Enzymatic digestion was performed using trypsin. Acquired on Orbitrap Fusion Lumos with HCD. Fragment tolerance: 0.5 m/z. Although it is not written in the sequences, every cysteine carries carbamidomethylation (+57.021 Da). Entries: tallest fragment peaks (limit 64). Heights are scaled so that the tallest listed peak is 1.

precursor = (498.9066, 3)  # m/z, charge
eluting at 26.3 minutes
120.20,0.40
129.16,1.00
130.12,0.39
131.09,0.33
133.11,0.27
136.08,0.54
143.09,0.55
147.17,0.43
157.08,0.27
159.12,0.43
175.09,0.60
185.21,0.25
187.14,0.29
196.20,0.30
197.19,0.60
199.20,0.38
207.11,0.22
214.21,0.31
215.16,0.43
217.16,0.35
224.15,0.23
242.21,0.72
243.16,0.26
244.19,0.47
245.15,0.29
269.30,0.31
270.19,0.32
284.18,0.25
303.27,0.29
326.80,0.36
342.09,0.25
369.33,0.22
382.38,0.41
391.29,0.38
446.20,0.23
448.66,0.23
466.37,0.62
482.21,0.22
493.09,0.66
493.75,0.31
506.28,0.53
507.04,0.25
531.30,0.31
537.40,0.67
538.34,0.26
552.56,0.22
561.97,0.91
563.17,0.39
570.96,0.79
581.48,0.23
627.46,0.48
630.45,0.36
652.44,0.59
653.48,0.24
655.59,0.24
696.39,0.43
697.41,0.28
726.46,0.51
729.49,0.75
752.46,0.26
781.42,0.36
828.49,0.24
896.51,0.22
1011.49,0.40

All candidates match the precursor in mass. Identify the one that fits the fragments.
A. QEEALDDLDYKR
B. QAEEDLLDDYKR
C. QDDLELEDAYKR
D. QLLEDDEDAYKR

The peptide is QLLEDDEDAYKR (D). Matched ions (b and y): 5 for A, 5 for B, 10 for C and 16 for D.

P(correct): 0.99
Annotated peaks: 136.08 [imm(Y)] | 157.08 [y1-18] | 175.09 [y1] | 214.21 [a2] | 224.15 [b2-18] | 242.21 [b2] | 303.27 [y2] | 391.29 [y6^2] | 448.66 [y7^2] | 466.37 [y3] | 493.09 [precursor-18^3] | 506.28 [y8^2] | 537.40 [y4] | 538.34 [y4 M+1] | 570.96 [y9^2] | 627.46 [y10^2] | 652.44 [y5] | 653.48 [y5 M+1] | 781.42 [y6] | 896.51 [y7] | 1011.49 [y8]